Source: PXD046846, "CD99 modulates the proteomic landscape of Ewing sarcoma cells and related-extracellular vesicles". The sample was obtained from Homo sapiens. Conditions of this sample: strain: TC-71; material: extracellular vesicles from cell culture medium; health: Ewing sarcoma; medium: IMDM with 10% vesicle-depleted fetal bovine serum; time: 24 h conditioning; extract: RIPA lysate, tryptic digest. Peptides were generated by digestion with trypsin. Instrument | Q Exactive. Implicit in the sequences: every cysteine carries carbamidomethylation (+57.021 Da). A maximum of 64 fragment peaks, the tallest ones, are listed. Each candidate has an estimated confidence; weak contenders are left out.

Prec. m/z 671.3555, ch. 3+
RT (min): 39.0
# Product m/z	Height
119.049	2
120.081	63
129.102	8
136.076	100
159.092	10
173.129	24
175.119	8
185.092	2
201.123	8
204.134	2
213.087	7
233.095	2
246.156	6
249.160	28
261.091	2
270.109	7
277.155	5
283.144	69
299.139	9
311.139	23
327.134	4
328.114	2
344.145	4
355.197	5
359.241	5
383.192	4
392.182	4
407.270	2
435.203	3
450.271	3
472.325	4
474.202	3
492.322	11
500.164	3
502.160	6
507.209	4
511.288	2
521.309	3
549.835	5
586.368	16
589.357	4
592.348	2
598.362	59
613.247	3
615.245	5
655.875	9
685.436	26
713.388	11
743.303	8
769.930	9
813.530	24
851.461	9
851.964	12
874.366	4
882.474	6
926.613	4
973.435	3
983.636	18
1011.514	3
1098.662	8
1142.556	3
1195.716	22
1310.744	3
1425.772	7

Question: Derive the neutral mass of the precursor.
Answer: The neutral mass is 2011.045 Da, from (m/z − 1.00728) × 3.

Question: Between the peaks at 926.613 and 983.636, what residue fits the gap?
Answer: Subtraction gives 57.023, which matches the residue mass of glycine (G) (57.021).

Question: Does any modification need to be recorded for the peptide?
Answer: None.

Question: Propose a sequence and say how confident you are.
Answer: {"FYYIDDPDGLKVNIIAR": "99%"}

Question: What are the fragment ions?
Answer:
136.076 → imm. Y
283.144 → a(2)
120.081 → imm. F
598.362 → y(11)++
249.160 → internal-YI-CO
685.436 → y(6)
813.530 → y(7)
311.139 → b(2)
1195.716 → y(11)
983.636 → y(9)
586.368 → y(5)
851.964 → y(15)++ iso1
713.388 → y(13)++
492.322 → y(9)++
655.875 → y(12)++
769.930 → y(14)++
851.461 → y(15)++
299.139 → internal-YY-CO
1098.662 → y(10)
175.119 → y(1)
270.109 → internal-PDG
1425.772 → y(13)
213.087 → internal-DP
246.156 → y(2)
549.835 → y(10)++
277.155 → internal-YI
359.241 → y(3)
926.613 → y(8)
472.325 → y(4)
589.357 → y(11)-H2O++
383.192 → internal-PDGL
507.209 → internal-YIDD
344.145 → internal-IDD
327.134 → internal-YY
392.182 → internal-YID
474.202 → b(3)
1310.744 → y(12)
328.114 → internal-DDP
511.288 → internal-PDGLK
407.270 → y(7)++
185.092 → internal-DP-CO

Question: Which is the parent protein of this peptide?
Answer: Complement C3 (C3, Q2UVX4, Bos taurus), residues 241 to 257.

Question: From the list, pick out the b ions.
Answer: b2 and b3.

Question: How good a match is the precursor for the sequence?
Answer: m/z (calc) = 671.3544; error = +1.6 ppm.

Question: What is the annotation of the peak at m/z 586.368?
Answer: Peak m/z 586.368 -> y(5): the last 5 residues (NIIAR), charge 1+.